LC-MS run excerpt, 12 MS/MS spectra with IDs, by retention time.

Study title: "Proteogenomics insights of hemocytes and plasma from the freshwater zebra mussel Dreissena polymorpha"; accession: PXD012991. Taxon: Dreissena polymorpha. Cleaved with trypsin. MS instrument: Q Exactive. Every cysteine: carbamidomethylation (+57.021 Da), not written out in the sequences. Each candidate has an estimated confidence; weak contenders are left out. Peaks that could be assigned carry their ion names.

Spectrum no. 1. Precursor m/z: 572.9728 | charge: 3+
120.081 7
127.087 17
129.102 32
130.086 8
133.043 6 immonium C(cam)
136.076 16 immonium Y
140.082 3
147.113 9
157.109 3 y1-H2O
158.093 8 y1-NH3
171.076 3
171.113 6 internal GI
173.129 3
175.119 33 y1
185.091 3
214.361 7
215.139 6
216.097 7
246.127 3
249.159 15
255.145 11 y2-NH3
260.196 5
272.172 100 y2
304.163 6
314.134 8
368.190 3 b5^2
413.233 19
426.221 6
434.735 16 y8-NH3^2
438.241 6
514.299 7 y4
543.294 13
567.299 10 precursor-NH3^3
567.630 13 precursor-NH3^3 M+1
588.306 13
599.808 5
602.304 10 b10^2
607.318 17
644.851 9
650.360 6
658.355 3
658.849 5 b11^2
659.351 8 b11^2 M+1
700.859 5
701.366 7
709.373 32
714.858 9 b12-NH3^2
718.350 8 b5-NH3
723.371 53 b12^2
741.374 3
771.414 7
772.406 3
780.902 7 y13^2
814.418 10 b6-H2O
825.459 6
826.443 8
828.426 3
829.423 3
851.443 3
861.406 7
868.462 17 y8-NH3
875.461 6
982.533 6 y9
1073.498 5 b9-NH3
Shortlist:
  RYCVRPNSGIIEPR | 0.90

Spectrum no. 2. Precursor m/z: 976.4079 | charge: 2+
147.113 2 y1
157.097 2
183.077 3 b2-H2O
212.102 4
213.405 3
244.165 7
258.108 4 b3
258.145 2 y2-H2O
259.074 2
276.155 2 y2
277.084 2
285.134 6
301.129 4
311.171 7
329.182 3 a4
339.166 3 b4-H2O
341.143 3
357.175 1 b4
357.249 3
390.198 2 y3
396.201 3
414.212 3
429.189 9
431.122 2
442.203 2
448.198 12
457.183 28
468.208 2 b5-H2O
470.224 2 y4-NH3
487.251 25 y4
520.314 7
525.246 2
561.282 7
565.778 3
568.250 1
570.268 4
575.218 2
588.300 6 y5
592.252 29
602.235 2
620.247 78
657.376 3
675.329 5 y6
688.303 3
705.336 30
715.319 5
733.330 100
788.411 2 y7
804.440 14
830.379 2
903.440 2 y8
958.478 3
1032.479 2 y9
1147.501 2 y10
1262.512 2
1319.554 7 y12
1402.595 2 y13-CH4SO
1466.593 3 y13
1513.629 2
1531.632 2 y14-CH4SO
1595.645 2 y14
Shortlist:
  EAGVEM(+15.99)GDDEDLSTPNEK | 0.99

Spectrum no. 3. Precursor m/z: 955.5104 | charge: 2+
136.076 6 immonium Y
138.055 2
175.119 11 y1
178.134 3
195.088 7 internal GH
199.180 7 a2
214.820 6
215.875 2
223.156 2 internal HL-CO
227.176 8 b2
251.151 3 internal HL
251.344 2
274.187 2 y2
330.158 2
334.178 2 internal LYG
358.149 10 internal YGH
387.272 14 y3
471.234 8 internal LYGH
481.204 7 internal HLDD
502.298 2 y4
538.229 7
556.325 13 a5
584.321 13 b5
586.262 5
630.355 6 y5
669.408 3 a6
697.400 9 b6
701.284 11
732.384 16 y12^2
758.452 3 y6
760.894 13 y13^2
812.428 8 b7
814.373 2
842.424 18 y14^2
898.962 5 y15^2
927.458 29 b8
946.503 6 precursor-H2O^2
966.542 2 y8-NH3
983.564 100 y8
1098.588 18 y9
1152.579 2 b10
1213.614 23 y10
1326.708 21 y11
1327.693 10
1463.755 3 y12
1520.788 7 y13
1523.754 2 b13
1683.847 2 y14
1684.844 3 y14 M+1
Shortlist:
  ILYGHLDDPQKQDIVR | 0.99

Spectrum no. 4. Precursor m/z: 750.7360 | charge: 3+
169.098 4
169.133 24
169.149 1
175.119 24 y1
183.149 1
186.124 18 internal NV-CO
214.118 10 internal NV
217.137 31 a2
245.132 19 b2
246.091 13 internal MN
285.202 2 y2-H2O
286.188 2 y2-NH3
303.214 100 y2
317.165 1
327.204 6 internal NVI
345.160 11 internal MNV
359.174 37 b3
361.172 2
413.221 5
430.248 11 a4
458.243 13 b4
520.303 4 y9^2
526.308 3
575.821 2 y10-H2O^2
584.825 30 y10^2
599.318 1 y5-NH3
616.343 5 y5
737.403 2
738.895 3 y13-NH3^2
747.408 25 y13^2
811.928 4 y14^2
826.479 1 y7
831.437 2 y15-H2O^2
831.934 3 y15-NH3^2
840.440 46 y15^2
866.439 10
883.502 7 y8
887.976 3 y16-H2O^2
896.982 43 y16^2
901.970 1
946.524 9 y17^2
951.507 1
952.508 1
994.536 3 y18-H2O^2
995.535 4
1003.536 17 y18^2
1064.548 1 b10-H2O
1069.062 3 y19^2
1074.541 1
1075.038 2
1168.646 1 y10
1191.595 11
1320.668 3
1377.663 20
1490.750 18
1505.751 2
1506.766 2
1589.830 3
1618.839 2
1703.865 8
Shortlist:
  IMNVIGEPIDERGPIPTDKR | 0.99

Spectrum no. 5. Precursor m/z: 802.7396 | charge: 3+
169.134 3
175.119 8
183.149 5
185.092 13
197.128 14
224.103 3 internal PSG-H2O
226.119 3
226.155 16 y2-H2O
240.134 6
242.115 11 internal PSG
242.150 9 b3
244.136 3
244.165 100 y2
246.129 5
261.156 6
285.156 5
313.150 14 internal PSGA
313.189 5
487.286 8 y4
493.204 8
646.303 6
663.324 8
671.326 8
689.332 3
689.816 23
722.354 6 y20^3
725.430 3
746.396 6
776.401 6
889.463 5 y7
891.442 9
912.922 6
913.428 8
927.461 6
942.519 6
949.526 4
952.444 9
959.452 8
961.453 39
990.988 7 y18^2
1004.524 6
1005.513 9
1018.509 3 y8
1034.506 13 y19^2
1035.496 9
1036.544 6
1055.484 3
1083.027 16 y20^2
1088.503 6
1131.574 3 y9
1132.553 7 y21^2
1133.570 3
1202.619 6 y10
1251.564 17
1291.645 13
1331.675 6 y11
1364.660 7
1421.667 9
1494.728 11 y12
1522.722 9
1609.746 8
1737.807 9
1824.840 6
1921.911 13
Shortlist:
  AAVPSGASTGIYEALEMRDKDPK | 0.99

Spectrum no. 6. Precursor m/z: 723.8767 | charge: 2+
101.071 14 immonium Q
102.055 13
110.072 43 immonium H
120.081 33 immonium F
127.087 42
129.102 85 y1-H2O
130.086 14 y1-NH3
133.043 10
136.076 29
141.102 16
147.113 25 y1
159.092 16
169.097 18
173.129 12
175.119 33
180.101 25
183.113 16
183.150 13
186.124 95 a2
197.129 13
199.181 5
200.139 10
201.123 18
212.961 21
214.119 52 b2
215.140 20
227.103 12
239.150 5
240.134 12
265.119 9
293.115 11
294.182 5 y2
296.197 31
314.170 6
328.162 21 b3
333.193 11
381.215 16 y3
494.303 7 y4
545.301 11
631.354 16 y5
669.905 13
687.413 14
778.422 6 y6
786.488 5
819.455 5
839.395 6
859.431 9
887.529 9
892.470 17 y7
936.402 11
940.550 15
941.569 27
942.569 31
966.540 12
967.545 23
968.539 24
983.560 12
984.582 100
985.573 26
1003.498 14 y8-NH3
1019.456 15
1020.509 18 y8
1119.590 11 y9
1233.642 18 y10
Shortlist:
  NVNVQNFHLSFK | 0.99

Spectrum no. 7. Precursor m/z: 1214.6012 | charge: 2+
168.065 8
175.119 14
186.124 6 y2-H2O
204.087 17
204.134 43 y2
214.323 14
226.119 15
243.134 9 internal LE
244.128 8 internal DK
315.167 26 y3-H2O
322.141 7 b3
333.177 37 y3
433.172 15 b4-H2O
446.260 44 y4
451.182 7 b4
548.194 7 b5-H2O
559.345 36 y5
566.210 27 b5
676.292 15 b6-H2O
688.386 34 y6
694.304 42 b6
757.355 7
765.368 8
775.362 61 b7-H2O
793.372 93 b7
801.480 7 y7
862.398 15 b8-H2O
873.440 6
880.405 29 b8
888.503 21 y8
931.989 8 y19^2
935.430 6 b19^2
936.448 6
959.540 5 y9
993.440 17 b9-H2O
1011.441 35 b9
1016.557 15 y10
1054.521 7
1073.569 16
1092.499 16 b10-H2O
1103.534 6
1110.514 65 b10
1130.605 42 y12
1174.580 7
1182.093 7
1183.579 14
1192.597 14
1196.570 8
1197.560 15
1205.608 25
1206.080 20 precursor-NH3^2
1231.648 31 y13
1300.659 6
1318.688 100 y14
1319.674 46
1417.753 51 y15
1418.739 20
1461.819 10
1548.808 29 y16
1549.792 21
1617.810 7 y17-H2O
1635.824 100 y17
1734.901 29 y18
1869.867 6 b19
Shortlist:
  YGTEDKVSMVSTGGGASLELLEGK | 0.99

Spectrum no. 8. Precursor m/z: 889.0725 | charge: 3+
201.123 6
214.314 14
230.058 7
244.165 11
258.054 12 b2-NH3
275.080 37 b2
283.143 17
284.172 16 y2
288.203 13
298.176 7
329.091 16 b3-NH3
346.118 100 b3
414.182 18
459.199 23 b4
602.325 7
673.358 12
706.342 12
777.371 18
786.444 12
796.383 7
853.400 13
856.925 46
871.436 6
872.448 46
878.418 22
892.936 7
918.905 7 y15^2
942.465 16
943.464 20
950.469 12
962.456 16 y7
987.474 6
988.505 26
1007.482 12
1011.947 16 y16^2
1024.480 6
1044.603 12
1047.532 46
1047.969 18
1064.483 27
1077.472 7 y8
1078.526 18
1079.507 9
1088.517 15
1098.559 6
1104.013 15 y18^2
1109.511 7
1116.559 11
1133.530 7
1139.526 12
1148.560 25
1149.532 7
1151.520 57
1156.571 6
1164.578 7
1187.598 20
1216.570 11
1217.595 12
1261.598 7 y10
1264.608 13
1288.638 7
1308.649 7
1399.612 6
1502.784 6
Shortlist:
  CNAIIAWMDSNQLADKEEYEHK | 0.90

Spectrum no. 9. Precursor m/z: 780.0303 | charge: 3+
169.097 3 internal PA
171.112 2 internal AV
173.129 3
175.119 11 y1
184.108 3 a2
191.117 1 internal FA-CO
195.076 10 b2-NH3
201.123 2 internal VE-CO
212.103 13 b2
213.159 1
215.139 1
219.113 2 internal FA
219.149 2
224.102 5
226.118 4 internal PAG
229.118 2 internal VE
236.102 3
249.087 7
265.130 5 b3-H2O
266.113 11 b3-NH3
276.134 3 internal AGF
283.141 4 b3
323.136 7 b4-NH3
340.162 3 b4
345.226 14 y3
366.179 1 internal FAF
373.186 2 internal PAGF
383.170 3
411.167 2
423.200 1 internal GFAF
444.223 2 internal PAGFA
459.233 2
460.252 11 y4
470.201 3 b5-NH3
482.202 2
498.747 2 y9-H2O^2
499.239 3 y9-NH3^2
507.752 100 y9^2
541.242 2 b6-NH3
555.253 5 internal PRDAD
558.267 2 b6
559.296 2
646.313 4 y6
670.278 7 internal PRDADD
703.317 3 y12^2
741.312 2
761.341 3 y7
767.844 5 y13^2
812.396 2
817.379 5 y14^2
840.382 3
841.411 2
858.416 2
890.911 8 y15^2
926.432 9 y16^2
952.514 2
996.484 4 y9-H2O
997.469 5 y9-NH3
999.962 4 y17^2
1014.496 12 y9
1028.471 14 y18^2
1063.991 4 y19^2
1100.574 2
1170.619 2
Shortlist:
  NPAGFAFVEFEDPRDADDAVR | 0.99

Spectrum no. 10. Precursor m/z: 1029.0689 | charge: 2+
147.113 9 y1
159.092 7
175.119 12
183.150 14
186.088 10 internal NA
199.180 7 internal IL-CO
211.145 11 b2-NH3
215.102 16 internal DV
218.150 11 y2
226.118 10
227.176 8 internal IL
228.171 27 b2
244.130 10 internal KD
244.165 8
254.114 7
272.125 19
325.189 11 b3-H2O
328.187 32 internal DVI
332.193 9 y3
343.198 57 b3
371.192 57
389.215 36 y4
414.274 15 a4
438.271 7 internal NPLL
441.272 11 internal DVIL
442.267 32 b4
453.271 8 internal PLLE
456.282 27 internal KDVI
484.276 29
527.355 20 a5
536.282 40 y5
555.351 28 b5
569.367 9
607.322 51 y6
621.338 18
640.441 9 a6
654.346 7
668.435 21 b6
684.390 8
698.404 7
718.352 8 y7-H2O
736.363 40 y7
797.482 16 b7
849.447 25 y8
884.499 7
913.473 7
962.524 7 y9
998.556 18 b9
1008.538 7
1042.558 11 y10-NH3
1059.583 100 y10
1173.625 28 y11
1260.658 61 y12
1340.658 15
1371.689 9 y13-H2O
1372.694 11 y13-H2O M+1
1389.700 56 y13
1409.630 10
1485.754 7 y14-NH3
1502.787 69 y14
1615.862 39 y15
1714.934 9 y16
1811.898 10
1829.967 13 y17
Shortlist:
  VKDVILESNPLLEAFGNAK | 0.99

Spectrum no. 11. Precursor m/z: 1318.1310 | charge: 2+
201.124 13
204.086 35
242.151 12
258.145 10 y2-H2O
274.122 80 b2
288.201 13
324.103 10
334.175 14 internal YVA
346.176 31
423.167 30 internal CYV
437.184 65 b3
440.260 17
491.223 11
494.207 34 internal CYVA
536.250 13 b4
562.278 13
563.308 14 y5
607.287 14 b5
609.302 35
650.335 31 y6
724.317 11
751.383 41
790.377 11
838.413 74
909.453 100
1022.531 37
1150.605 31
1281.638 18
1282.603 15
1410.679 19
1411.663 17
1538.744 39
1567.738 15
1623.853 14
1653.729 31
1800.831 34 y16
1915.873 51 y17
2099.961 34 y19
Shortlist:
  LCYVALDFEQEMRTAASSSSLEK | 0.90

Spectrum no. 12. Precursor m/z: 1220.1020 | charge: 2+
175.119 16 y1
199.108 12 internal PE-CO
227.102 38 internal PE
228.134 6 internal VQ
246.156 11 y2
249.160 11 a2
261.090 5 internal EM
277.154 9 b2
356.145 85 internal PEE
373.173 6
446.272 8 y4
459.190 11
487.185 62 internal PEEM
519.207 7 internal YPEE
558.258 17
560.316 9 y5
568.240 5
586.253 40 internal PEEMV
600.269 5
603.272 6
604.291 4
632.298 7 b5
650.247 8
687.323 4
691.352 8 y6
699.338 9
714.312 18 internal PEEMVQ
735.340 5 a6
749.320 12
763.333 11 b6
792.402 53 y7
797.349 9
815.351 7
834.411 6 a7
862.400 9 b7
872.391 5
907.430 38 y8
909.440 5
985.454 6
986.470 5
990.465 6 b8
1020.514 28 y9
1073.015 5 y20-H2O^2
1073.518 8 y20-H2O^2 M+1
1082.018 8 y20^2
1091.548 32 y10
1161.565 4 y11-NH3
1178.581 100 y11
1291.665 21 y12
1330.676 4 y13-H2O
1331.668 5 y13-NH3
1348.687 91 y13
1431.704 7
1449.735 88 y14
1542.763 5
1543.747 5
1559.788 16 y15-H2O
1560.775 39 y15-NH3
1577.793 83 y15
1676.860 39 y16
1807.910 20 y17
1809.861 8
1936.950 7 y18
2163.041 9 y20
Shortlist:
  IYPEEMVQTGISAIDTMNSIAR | 0.99